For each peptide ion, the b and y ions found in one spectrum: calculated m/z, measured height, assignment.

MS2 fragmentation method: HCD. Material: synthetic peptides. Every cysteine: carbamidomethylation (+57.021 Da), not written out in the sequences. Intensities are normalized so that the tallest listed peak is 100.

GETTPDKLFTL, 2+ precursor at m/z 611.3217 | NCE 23
m/z = 132.102 intensity = 13.7 annotation = y1
m/z = 187.071 intensity = 13.0 annotation = b2
m/z = 233.150 intensity = 52.1 annotation = y2
m/z = 288.119 intensity = 11.4 annotation = b3
m/z = 380.218 intensity = 5.3 annotation = y3
m/z = 389.167 intensity = 13.6 annotation = b4
m/z = 417.242 intensity = 17.0 annotation = y7^2
m/z = 421.716 intensity = 0.8 annotation = b8^2
m/z = 467.766 intensity = 6.5 annotation = y8^2
m/z = 495.251 intensity = 4.0 annotation = b9^2
m/z = 518.290 intensity = 5.2 annotation = y9^2
m/z = 545.774 intensity = 20.1 annotation = b10^2
m/z = 601.246 intensity = 0.5 annotation = b6
m/z = 621.397 intensity = 1.0 annotation = y5
m/z = 729.341 intensity = 2.3 annotation = b7
m/z = 736.424 intensity = 1.0 annotation = y6
m/z = 833.477 intensity = 100.0 annotation = y7
m/z = 842.425 intensity = 14.8 annotation = b8
m/z = 934.524 intensity = 14.1 annotation = y8
m/z = 989.494 intensity = 63.4 annotation = b9
m/z = 1035.572 intensity = 13.0 annotation = y9
m/z = 1090.542 intensity = 19.7 annotation = b10

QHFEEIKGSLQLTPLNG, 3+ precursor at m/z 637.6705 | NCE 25
m/z = 190.082 intensity = 73.2 annotation = y2
m/z = 266.125 intensity = 20.5 annotation = b2
m/z = 400.219 intensity = 88.4 annotation = y4
m/z = 501.267 intensity = 13.2 annotation = y5
m/z = 649.330 intensity = 28.7 annotation = b11^2
m/z = 705.872 intensity = 37.3 annotation = b12^2
m/z = 756.396 intensity = 100.0 annotation = b13^2
m/z = 784.362 intensity = 69.4 annotation = b6
m/z = 804.923 intensity = 19.4 annotation = b14^2
m/z = 861.465 intensity = 44.9 annotation = b15^2

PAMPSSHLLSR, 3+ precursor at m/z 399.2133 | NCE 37
m/z = 169.097 intensity = 89.0 annotation = b2
m/z = 175.119 intensity = 82.0 annotation = y1
m/z = 262.151 intensity = 23.1 annotation = y2
m/z = 300.138 intensity = 11.3 annotation = b3
m/z = 313.193 intensity = 32.5 annotation = y5^2
m/z = 354.660 intensity = 2.4 annotation = b7^2
m/z = 356.709 intensity = 13.4 annotation = y6^2
m/z = 375.235 intensity = 65.5 annotation = y3
m/z = 400.225 intensity = 16.0 annotation = y7^2
m/z = 448.751 intensity = 25.0 annotation = y8^2
m/z = 488.319 intensity = 100.0 annotation = y4
m/z = 571.254 intensity = 2.3 annotation = b6
m/z = 625.378 intensity = 38.3 annotation = y5
m/z = 712.410 intensity = 37.9 annotation = y6
m/z = 799.442 intensity = 79.0 annotation = y7
m/z = 896.495 intensity = 61.5 annotation = y8

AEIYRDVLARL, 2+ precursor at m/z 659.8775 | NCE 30
m/z = 132.102 intensity = 4.3 annotation = y1
m/z = 201.087 intensity = 38.4 annotation = b2
m/z = 288.203 intensity = 6.3 annotation = y2
m/z = 314.171 intensity = 16.2 annotation = b3
m/z = 359.240 intensity = 10.1 annotation = y3
m/z = 421.764 intensity = 2.4 annotation = y7^2
m/z = 424.219 intensity = 2.6 annotation = b7^2
m/z = 472.324 intensity = 8.8 annotation = y4
m/z = 477.234 intensity = 1.2 annotation = b4
m/z = 480.761 intensity = 2.6 annotation = b8^2
m/z = 503.296 intensity = 21.3 annotation = y8^2
m/z = 516.280 intensity = 1.7 annotation = b9^2
m/z = 559.838 intensity = 100.0 annotation = y9^2
m/z = 571.393 intensity = 42.3 annotation = y5
m/z = 594.330 intensity = 56.2 annotation = b10^2
m/z = 633.336 intensity = 7.7 annotation = b5
m/z = 686.420 intensity = 15.4 annotation = y6
m/z = 748.362 intensity = 26.9 annotation = b6
m/z = 847.431 intensity = 7.9 annotation = b7
m/z = 960.515 intensity = 10.5 annotation = b8
m/z = 1031.552 intensity = 9.6 annotation = b9

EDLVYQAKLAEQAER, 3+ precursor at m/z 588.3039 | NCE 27
m/z = 175.119 intensity = 2.0 annotation = y1
m/z = 245.077 intensity = 9.5 annotation = b2
m/z = 252.132 intensity = 0.2 annotation = y4^2
m/z = 304.162 intensity = 1.2 annotation = y2
m/z = 316.654 intensity = 0.2 annotation = y5^2
m/z = 352.172 intensity = 0.3 annotation = y6^2
m/z = 358.161 intensity = 7.9 annotation = b3
m/z = 375.199 intensity = 3.1 annotation = y3
m/z = 408.714 intensity = 0.2 annotation = y7^2
m/z = 457.229 intensity = 1.7 annotation = b4
m/z = 472.762 intensity = 4.0 annotation = y8^2
m/z = 503.257 intensity = 6.2 annotation = y4
m/z = 508.280 intensity = 11.6 annotation = y9^2
m/z = 572.309 intensity = 15.0 annotation = y10^2
m/z = 620.293 intensity = 0.3 annotation = b5
m/z = 632.300 intensity = 8.7 annotation = y5
m/z = 653.841 intensity = 100.0 annotation = y11^2
m/z = 694.856 intensity = 1.2 annotation = b12^2
m/z = 703.375 intensity = 32.9 annotation = y12^2
m/z = 759.917 intensity = 15.9 annotation = y13^2
m/z = 816.421 intensity = 8.8 annotation = y7
m/z = 817.431 intensity = 8.0 annotation = y14^2
m/z = 819.388 intensity = 0.5 annotation = b7
m/z = 944.516 intensity = 3.4 annotation = y8
m/z = 1015.553 intensity = 4.5 annotation = y9
m/z = 1143.612 intensity = 0.6 annotation = y10

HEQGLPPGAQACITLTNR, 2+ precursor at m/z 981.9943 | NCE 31
m/z = 175.119 intensity = 3.8 annotation = y1
m/z = 267.109 intensity = 42.7 annotation = b2
m/z = 390.210 intensity = 2.7 annotation = y3
m/z = 395.167 intensity = 9.0 annotation = b3
m/z = 452.189 intensity = 24.4 annotation = b4
m/z = 565.273 intensity = 96.1 annotation = b5
m/z = 604.341 intensity = 6.1 annotation = y5
m/z = 651.335 intensity = 6.1 annotation = y12^2
m/z = 662.326 intensity = 3.9 annotation = b6
m/z = 699.862 intensity = 48.3 annotation = y13^2
m/z = 717.425 intensity = 2.9 annotation = y6
m/z = 877.456 intensity = 3.1 annotation = y7
m/z = 1076.552 intensity = 2.7 annotation = y9
m/z = 1301.663 intensity = 16.3 annotation = y12
m/z = 1398.716 intensity = 100.0 annotation = y13
m/z = 1568.821 intensity = 2.8 annotation = y15

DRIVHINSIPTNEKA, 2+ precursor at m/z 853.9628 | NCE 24
m/z = 218.150 intensity = 14.4 annotation = y2
m/z = 347.193 intensity = 5.1 annotation = y3
m/z = 461.235 intensity = 3.7 annotation = y4
m/z = 484.288 intensity = 10.4 annotation = b4
m/z = 621.347 intensity = 8.8 annotation = b5
m/z = 659.336 intensity = 91.3 annotation = y6
m/z = 680.870 intensity = 5.9 annotation = b12^2
m/z = 734.431 intensity = 14.6 annotation = b6
m/z = 745.392 intensity = 30.5 annotation = b13^2
m/z = 796.449 intensity = 47.3 annotation = y14^2
m/z = 809.439 intensity = 67.8 annotation = b14^2
m/z = 848.474 intensity = 10.0 annotation = b7
m/z = 935.506 intensity = 9.3 annotation = b8
m/z = 973.495 intensity = 12.7 annotation = y9
m/z = 1048.590 intensity = 100.0 annotation = b9
m/z = 1223.638 intensity = 7.2 annotation = y11
m/z = 1489.776 intensity = 4.5 annotation = b13

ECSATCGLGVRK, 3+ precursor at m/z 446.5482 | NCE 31
m/z = 147.113 intensity = 22.3 annotation = y1
m/z = 230.156 intensity = 3.6 annotation = y4^2
m/z = 286.698 intensity = 2.6 annotation = y5^2
m/z = 290.081 intensity = 4.0 annotation = b2
m/z = 303.214 intensity = 8.7 annotation = y2
m/z = 315.208 intensity = 4.7 annotation = y6^2
m/z = 395.224 intensity = 33.2 annotation = y7^2
m/z = 402.282 intensity = 3.5 annotation = y3
m/z = 445.747 intensity = 73.2 annotation = y8^2
m/z = 459.304 intensity = 45.6 annotation = y4
m/z = 481.266 intensity = 43.6 annotation = y9^2
m/z = 524.782 intensity = 100.0 annotation = y10^2
m/z = 572.388 intensity = 9.5 annotation = y5
m/z = 604.797 intensity = 8.6 annotation = y11^2
m/z = 629.409 intensity = 44.0 annotation = y6
m/z = 789.440 intensity = 19.5 annotation = y7
m/z = 890.488 intensity = 12.0 annotation = y8

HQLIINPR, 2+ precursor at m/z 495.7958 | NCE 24
m/z = 175.119 intensity = 4.1 annotation = y1
m/z = 266.125 intensity = 63.5 annotation = b2
m/z = 272.172 intensity = 6.1 annotation = y2
m/z = 379.209 intensity = 11.5 annotation = b3
m/z = 386.215 intensity = 4.5 annotation = y3
m/z = 427.266 intensity = 9.1 annotation = y7^2
m/z = 492.293 intensity = 8.4 annotation = b4
m/z = 499.299 intensity = 16.5 annotation = y4
m/z = 612.383 intensity = 25.4 annotation = y5
m/z = 719.420 intensity = 2.9 annotation = b6
m/z = 725.467 intensity = 100.0 annotation = y6
m/z = 853.525 intensity = 47.5 annotation = y7